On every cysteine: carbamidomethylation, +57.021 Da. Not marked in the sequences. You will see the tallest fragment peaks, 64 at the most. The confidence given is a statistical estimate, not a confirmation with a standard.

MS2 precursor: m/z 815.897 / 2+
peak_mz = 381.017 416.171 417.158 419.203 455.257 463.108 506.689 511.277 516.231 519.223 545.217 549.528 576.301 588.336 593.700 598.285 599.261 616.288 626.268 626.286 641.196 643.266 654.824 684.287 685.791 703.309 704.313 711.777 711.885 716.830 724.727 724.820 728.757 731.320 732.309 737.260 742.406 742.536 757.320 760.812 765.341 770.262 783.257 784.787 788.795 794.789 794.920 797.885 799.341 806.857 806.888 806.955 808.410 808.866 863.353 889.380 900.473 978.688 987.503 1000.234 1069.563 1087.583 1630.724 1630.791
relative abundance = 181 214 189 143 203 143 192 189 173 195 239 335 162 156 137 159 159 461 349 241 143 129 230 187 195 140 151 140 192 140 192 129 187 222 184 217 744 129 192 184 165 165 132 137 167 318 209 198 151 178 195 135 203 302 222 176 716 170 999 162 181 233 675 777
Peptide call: NTAEEVSGTPGAQLEK 0.90
Mods: none | Formula: C67H111N19O28 | Intensity explained: 32% | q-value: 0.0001
Labelled peaks: 416.171: b4, 545.217: b5, 588.336: y5, 626.286: b6-18, 731.320: b7, 742.406: y7, 806.888: precursor-18^2+, 889.380: b9, 900.473: y9, 987.503: y10, 1069.563: y11-17, 1630.791: precursor

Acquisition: Digest: trypsin. The instrument in this experiment was timsTOF Pro.